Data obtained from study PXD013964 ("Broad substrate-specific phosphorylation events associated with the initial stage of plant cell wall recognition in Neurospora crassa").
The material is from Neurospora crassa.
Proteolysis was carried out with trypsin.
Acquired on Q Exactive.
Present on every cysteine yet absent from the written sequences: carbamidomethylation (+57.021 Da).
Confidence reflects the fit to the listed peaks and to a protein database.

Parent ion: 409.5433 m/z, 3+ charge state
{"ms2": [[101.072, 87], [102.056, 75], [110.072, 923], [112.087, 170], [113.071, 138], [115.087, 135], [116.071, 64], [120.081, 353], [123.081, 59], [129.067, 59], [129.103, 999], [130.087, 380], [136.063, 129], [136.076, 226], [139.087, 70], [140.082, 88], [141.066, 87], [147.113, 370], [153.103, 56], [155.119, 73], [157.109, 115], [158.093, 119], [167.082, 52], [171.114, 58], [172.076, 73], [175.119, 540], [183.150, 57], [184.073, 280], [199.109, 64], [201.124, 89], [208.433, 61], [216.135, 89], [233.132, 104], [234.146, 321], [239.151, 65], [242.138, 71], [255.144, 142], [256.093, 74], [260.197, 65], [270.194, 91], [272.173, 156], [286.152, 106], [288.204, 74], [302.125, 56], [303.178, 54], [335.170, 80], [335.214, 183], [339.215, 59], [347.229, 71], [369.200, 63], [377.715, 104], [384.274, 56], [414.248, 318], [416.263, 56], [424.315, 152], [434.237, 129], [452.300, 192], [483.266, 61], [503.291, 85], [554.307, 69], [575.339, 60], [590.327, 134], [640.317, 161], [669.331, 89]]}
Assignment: REKS(+79.97)ADLLSK
Confidence in the match: confident, 99%
Mods: phosphorylation on S4; Precursor error: +1.1 ppm; Explained intensity: 35%; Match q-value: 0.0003; Protein: non-specific serine/threonine protein kinase (NCU09202, V5IR68); Residues: 343-352; Organism: Neurospora crassa; Stretches of unproven order: R1-E2, S4-A5, D6-L7
Peak identities:
y1-H2O	129.103
y1-NH3	130.087
y1	147.113
y2	234.146
b3	414.248
imm. R-NH3	112.087
b2	286.152
b6-H3PO4	669.331
y2-H2O	216.135
b6-H3PO4^2	335.170
imm. E	102.056
y3	347.229
b4-H3PO4^2	242.138
b5-H3PO4	554.307
b4-H3PO4	483.266
y5	575.339